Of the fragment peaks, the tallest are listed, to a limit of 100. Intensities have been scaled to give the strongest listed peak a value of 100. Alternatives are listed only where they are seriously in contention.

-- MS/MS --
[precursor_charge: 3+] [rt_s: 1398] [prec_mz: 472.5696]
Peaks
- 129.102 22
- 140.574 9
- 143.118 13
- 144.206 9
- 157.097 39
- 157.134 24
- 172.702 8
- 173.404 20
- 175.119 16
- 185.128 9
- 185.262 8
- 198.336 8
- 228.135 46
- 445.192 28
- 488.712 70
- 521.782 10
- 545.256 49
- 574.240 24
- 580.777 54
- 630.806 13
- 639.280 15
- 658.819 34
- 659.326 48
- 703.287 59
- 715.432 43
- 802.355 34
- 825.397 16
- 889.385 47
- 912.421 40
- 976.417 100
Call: VGVAISSVEDM(ox)HR
Conf.: 0.99
Next best: none in contention
Modifications: oxidation on M11; Share of listed intensity explained: 81%; Species: Ferrimicrobium acidiphilum
Peak assignments:
129.102 a2
157.097 b2
157.134 AI-CO internal
175.119 y1
185.128 AI internal
228.135 GVA internal
445.192 y7 2+
488.712 y8 2+
545.256 y9 2+
574.240 y4
580.777 y10 2+
658.819 y12 2+
659.326 y12 2+ 13C
703.287 y5
802.355 y6
889.385 y7
912.421 y8-CH4SO
976.417 y8

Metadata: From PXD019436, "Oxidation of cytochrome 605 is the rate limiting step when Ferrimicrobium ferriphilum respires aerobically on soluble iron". Sampled organism(s): Ferrimicrobium acidiphilum DSM 19497. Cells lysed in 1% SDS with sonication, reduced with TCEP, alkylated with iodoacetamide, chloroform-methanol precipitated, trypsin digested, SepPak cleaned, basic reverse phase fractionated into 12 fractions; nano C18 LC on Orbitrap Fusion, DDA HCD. Sample conditions: strain: DSM 19497; material: cells. Protease for the digest: trypsin. Spectra were acquired by HCD fragmentation; the instrument was Orbitrap Fusion.